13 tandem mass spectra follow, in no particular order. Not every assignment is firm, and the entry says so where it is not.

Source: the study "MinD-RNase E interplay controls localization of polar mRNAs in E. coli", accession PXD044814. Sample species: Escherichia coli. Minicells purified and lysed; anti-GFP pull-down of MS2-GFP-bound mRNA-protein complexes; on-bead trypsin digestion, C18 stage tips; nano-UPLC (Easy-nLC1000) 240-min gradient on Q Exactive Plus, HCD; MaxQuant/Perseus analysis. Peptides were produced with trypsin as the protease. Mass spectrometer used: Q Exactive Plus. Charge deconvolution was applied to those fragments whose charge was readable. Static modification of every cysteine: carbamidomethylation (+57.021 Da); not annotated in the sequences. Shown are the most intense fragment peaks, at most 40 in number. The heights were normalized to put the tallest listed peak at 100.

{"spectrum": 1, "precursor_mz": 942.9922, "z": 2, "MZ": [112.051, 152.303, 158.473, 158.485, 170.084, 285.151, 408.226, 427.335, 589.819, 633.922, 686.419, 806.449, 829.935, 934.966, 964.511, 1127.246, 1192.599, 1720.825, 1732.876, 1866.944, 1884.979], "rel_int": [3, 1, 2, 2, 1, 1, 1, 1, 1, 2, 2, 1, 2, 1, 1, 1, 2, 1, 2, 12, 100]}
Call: NIGISAHIDAGKTTTTER, 60%; alternatively something unlisted, 40%
Interpreted peaks: 1884.979 prec+, 1192.599 y11+, 964.511 y9+, 806.449 b8+, 285.151 b3+

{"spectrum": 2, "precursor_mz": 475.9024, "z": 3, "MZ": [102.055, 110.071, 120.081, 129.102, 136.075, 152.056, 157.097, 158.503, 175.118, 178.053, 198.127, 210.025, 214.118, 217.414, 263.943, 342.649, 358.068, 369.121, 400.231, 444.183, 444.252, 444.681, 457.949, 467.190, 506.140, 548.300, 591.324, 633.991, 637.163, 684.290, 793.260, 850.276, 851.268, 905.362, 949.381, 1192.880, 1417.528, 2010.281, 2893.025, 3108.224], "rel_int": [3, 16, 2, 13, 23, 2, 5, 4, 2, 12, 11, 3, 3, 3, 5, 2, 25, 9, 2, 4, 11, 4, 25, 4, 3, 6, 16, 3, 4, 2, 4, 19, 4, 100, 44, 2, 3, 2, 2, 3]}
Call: NVVNM[Oxidation]PPGNSQPR, 90%
Interpreted peaks: 214.118 b2+, 175.118 y1+, 400.231 y3+

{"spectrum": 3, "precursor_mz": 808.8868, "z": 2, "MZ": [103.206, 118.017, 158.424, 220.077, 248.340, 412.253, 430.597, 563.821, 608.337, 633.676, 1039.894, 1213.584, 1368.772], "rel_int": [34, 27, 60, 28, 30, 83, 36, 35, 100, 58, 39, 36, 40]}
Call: GFQASTEQQNNPPAK, 60%; alternatively something unlisted, 40%
Interpreted peaks: 412.253 y4+, 1213.584 y11+

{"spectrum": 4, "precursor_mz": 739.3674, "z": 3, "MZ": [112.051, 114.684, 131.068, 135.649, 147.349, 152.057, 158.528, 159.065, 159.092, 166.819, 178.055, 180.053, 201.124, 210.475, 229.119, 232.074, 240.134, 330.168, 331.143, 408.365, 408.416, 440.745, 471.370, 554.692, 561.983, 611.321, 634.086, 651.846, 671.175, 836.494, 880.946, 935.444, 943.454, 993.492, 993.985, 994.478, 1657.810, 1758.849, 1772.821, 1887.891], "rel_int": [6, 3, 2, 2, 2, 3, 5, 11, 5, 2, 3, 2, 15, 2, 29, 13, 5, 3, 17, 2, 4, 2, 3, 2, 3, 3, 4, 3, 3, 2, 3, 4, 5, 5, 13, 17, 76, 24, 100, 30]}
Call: VEVETPEENTGDVIGDLSRR selected as M+1, 35%; alternatively IDGASPM[Oxidation]RFFCDIVFPLSK, 35%; alternatively something unlisted, 30%
Interpreted peaks, assuming the first: 1657.810 y15+, 1887.891 y17+, 229.119 b2+, 1758.849 y16+, 994.478 y18++ 13C, 201.124 a2+, 993.985 y18++, 935.444 y17-H2O++, 651.846 y12++

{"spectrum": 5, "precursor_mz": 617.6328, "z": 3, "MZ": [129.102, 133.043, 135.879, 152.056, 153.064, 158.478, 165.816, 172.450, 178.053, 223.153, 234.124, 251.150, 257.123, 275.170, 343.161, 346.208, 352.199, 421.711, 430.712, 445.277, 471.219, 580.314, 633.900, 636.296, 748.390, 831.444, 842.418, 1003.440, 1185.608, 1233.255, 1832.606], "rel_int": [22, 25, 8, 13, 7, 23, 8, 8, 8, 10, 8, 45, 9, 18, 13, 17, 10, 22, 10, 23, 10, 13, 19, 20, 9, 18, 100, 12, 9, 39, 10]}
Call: IHTRDMRM[Oxidation]M[Oxidation]GGLWSK, 25%; alternatively IHTRDM[Oxidation]RM[Oxidation]MGGLWSK, 15%; alternatively IHTRDM[Oxidation]RMM[Oxidation]GGLWSK, 15%; alternatively something unlisted, 45%
Interpreted peaks, assuming the first: 251.150 b2+, 129.102 y1-H2O+, 471.219 y8++, 223.153 a2+, 352.199 b3+

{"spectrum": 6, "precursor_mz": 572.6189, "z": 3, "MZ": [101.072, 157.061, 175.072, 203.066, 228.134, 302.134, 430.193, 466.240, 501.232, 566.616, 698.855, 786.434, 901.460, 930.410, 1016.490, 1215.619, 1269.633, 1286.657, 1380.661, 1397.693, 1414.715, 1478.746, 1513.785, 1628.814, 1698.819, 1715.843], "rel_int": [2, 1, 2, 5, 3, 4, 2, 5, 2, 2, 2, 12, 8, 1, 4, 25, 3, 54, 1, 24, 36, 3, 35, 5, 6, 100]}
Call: SDVQAAKDDAARANQR, 99%
Interpreted peaks: 1715.843 prec+, 1286.657 y12+, 1414.715 y13+, 1513.785 y14+, 1215.619 y11+, 1397.693 y13-NH3+, 786.434 y7+, 901.460 y8+, 203.066 b2+, 1628.814 y15+, 302.134 b3+, 1016.490 y9+, 228.134 internal-VQ, 1269.633 y12-NH3+, 566.616 prec-H2O+++, 698.855 y13-H2O++, 101.072 Imm-Q, 430.193 b4+, 501.232 b5+, 175.072 a2+, 930.410 b9+

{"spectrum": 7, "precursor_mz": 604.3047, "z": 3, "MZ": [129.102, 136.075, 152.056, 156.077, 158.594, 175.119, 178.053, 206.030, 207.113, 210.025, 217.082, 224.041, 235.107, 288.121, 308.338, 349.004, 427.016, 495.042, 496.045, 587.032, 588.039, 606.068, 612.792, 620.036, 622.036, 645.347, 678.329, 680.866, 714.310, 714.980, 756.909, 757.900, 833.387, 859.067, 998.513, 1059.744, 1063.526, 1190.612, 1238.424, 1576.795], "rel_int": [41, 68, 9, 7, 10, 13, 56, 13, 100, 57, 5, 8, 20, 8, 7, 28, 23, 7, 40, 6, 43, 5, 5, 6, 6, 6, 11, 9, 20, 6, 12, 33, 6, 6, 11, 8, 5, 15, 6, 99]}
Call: AYSEAVKGDVLEM[Oxidation]NIR, 90%
Interpreted peaks: 207.113 a2+, 1576.795 y14+, 136.075 Imm-Y, 235.107 b2+, 1190.612 y10+, 175.119 y1+, 678.329 y5+, 680.866 y12++, 288.121 internal-SEA, 645.347 y11++, 217.082 internal-SE

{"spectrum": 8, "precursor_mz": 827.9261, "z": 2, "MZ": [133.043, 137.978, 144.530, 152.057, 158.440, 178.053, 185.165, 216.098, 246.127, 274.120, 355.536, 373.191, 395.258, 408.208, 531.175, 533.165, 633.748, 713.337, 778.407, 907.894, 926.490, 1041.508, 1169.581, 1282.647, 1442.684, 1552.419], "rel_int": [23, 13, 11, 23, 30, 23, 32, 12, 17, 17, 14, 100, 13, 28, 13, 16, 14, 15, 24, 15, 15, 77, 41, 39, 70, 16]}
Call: VLCLQDEIADHTLK, 90%
Interpreted peaks: 373.191 b3+, 1041.508 y9+, 1442.684 y12+, 1169.581 y10+, 1282.647 y11+, 185.165 a2+, 778.407 y13++, 133.043 Imm-C(cam), 246.127 internal-LC-CO, 274.120 internal-LC, 713.337 y12-NH3++, 926.490 y8+

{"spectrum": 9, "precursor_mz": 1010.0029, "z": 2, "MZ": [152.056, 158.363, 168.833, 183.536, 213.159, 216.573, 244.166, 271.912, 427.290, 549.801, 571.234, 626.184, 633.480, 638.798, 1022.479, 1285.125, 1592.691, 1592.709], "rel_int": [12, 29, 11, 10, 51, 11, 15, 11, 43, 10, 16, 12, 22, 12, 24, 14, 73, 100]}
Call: LVITPVDGSDPYEEM[Oxidation]IPK, 60%; alternatively something unlisted, 40%
Interpreted peaks: 1592.709 y14+, 213.159 b2+, 427.290 b4+, 1022.479 y8+, 571.234 internal-PVDGSD, 244.166 y2+

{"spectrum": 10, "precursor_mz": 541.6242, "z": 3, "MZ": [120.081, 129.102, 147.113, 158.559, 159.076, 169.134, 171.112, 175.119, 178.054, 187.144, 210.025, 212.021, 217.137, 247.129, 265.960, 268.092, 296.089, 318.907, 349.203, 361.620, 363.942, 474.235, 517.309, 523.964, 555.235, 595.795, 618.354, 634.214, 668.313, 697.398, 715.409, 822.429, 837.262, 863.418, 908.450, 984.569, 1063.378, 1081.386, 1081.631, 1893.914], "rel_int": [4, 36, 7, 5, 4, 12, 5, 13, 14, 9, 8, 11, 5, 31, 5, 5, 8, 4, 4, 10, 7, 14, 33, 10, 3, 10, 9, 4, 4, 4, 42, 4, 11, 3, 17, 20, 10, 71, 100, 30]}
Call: IKYAM[Oxidation]IGDPTGALTR, 90%
Interpreted peaks: 715.409 y7+, 517.309 y5+, 908.450 b8+, 175.119 y1+, 618.354 y6+, 349.203 y7-H2O++, 697.398 y7-H2O+

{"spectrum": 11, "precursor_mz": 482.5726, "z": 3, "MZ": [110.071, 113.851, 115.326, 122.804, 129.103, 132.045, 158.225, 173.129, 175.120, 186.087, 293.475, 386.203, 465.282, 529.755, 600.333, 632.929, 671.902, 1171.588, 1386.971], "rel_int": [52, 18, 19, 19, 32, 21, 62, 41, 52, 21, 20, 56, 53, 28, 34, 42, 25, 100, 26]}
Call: HHITADGYYRGR, 90%
Interpreted peaks: 1171.588 y10+, 386.203 y6++, 175.120 y1+, 110.071 Imm-H, 529.755 y9++

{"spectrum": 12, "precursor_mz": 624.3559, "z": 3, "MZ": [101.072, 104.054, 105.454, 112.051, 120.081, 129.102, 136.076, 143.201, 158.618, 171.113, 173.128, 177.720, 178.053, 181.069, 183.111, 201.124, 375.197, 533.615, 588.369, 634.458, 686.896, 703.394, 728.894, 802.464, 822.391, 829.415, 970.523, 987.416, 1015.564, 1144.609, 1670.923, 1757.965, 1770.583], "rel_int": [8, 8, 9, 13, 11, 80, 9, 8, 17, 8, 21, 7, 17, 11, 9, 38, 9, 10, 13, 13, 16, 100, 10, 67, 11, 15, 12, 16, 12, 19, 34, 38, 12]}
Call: LSDLAKVEGGVVDLNTLK, 90%
Interpreted peaks: 703.394 y6+, 129.102 y1-H2O+, 802.464 y7+, 1757.965 y17+, 201.124 b2+, 1670.923 y16+, 173.128 a2+, 1144.609 y11+, 588.369 y5+, 1015.564 y10+, 970.523 b10+, 183.111 b2-H2O+

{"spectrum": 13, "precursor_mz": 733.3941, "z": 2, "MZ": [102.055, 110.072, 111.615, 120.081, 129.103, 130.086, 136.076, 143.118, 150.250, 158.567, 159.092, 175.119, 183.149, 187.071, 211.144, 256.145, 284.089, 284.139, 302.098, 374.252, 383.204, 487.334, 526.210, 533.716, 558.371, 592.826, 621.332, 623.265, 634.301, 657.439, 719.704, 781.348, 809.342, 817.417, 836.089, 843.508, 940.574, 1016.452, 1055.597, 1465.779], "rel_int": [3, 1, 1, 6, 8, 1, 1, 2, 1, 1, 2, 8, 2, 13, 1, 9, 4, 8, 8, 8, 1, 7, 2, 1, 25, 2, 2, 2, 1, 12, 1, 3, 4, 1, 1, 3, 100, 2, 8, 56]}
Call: [Gln->pyro-Glu]-QLGEDPWVAIAKR, 99%
Interpreted peaks: 940.574 y8+, 1465.779 prec+, 558.371 y5+, 187.071 internal-GE, 657.439 y6+, 256.145 internal-PW-CO, 175.119 y1+, 302.098 internal-GED, 1055.597 y9+, 374.252 y3+, 284.139 internal-PW, 487.334 y4+, 284.089 internal-GED-H2O, 809.342 b7+, 781.348 a7+, 843.508 y7+, 102.055 Imm-E, 526.210 b5+, 159.092 Imm-W, 623.265 b6+, 621.332 y11++, 592.826 y10++, 383.204 internal-PWV